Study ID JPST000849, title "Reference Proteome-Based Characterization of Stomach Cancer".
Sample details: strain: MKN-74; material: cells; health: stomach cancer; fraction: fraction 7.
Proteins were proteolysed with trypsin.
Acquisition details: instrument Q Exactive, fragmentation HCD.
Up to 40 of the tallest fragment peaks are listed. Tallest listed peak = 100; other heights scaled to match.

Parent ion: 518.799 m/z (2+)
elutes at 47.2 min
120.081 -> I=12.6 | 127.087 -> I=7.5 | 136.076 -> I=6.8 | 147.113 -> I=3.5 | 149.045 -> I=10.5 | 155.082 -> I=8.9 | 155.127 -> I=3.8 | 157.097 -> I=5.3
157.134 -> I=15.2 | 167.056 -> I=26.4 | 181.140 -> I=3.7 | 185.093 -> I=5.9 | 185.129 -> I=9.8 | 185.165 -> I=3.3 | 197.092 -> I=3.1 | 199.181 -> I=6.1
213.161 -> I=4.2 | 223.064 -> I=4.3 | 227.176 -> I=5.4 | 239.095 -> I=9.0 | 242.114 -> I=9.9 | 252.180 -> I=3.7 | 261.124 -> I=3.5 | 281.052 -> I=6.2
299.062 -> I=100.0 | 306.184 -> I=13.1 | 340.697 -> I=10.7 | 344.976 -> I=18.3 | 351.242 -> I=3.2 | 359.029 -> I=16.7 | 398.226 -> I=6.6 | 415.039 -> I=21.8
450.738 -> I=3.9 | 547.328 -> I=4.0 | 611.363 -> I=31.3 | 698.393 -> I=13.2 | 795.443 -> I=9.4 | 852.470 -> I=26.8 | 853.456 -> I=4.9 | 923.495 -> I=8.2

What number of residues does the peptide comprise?
A total of 10 residues.

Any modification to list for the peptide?
Yes. Modification list: a heavy SILAC label on R10.

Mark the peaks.
  181.14 y1 +R[Label:13C(6)]
  351.24 y3 +LG
  611.36 y5 +PY
  306.18 y5(2+)
  698.39 y6 +S
  795.44 y7 +P
  398.23 y7(2+)
  852.47 y8 +G
  923.50 y9 +A
  185.13 b2 +LA
  340.70 y6-H2O(2+)
  157.13 a2
  242.11 int. GPS
  136.08 immonium Y

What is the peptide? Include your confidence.
  LAGPSPYLGR[Label:13C(6)]: 0.99

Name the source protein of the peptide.
Endonuclease/exonuclease/phosphatase family domain-containing protein 1 (EEPD1, Q7L9B9), residues 381 to 390.

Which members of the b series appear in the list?
b2.

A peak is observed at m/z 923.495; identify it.
m/z 923.495 is y9: the last 9 residues (AGPSPYLGR), charge 1+.

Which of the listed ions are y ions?
y1, y3, y5, y6, y7, y8 and y9.